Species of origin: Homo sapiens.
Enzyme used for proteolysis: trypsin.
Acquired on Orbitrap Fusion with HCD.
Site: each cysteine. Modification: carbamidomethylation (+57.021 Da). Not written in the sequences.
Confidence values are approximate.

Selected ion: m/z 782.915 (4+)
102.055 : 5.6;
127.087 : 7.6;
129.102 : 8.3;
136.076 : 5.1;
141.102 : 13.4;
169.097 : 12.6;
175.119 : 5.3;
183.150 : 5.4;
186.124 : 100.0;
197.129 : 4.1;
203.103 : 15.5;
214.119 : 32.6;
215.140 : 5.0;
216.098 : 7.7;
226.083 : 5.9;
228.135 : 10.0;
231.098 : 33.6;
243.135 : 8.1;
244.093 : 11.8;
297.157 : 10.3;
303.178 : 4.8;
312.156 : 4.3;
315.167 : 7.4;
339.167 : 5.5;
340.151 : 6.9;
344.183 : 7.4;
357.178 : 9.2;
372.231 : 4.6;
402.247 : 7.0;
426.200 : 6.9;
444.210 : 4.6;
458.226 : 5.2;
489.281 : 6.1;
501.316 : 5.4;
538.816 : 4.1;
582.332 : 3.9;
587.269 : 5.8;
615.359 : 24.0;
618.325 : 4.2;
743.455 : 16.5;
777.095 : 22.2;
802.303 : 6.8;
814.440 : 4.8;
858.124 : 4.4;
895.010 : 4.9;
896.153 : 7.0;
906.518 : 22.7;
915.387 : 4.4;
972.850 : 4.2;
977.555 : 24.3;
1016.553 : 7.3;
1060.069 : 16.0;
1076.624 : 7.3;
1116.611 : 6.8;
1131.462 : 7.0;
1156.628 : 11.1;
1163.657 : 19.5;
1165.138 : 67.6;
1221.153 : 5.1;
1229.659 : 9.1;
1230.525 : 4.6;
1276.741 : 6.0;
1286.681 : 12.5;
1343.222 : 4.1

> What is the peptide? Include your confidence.
NVTELNEPLSNEERNLLSVAYKNVVGAR
Posterior probability: 99%

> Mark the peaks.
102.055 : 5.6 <imm. E>;
127.087 : 7.6 <?>;
129.102 : 8.3 <?>;
136.076 : 5.1 <imm. Y>;
141.102 : 13.4 <?>;
169.097 : 12.6 <?>;
175.119 : 5.3 <y1+>;
183.150 : 5.4 <?>;
186.124 : 100.0 <a2+>;
197.129 : 4.1 <?>;
203.103 : 15.5 <int TE-CO>;
214.119 : 32.6 <b2+>;
215.140 : 5.0 <int EL-CO>;
216.098 : 7.7 <int NE-CO>;
226.083 : 5.9 <int NE-H2O>;
228.135 : 10.0 <int LN>;
231.098 : 33.6 <int TE>;
243.135 : 8.1 <int EL>;
244.093 : 11.8 <int NE>;
297.157 : 10.3 <b3-H2O+>;
303.178 : 4.8 <y3+>;
312.156 : 4.3 <?>;
315.167 : 7.4 <b3+>;
339.167 : 5.5 <int ELN-H2O>;
340.151 : 6.9 <?>;
344.183 : 7.4 <int TEL>;
357.178 : 9.2 <int ELN>;
372.231 : 4.6 <y7++>;
402.247 : 7.0 <y4+>;
426.200 : 6.9 <b4-H2O+>;
444.210 : 4.6 <b4+>;
458.226 : 5.2 <int TELN>;
489.281 : 6.1 <y9++>;
501.316 : 5.4 <y5+>;
538.816 : 4.1 <y10++>;
582.332 : 3.9 <y11++>;
587.269 : 5.8 <?>;
615.359 : 24.0 <y6+>;
618.325 : 4.2 <?>;
743.455 : 16.5 <y7+>;
777.095 : 22.2 <y21+++>;
802.303 : 6.8 <?>;
814.440 : 4.8 <?>;
858.124 : 4.4 <y23+++>;
895.010 : 4.9 <y16++>;
896.153 : 7.0 <?>;
906.518 : 22.7 <y8+>;
915.387 : 4.4 <?>;
972.850 : 4.2 <?>;
977.555 : 24.3 <y9+>;
1016.553 : 7.3 <y18++>;
1060.069 : 16.0 <y19++>;
1076.624 : 7.3 <y10+>;
1116.611 : 6.8 <y20++>;
1131.462 : 7.0 <?>;
1156.628 : 11.1 <y21-NH3++>;
1163.657 : 19.5 <y11+>;
1165.138 : 67.6 <y21++>;
1221.153 : 5.1 <y22-NH3++>;
1229.659 : 9.1 <y22++>;
1230.525 : 4.6 <?>;
1276.741 : 6.0 <y12+>;
1286.681 : 12.5 <y23++>;
1343.222 : 4.1 <y24++>

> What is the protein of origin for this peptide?
14-3-3 protein gamma (YWHAG, P61981), residues 29 to 56.

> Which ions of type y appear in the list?
y1, y3, y4, y5, y6, y7, y8, y9, y10, y11, y12, y16, y18, y19, y20, y21, y22, y23 and y24.

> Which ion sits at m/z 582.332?
Ion y11++ is the peak at m/z 582.332: the last 11 residues (SVAYKNVVGAR), charge 2+.

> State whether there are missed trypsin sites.
Cleavage did not occur after R14 and K22; the total is 2.